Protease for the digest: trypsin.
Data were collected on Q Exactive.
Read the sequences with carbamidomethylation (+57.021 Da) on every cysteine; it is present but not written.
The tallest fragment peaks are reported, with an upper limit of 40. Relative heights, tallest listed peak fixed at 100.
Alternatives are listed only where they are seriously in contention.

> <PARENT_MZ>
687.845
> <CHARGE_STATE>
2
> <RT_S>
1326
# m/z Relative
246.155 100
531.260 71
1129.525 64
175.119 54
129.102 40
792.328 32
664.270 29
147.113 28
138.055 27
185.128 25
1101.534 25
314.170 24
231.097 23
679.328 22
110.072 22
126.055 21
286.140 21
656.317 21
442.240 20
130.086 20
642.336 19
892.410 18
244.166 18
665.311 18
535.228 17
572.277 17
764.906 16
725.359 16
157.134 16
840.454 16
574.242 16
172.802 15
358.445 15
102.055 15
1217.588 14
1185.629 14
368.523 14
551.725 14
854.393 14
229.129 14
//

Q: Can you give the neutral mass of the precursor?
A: 1373.675 Da, where the mass equals 2 times (m/z − 1.00728).

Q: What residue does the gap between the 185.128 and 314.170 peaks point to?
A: Taking the difference yields 129.042, in agreement with glutamate (E), residue mass 129.043.

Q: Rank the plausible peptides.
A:
1. LAELRQECEAR: 0.99

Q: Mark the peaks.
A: [(246.155, "y2"), (531.260, "y8^2"), (1129.525, "b9"), (175.119, "y1"), (792.328, "y6"), (664.270, "y5"), (185.128, "b2"), (1101.534, "a9"), (314.170, "b3"), (679.328, "prec-NH3^2"), (535.228, "y4"), (157.134, "a2"), (840.454, "b7"), (574.242, "int RQEC"), (102.055, "imm. E"), (229.129, "y2-NH3")]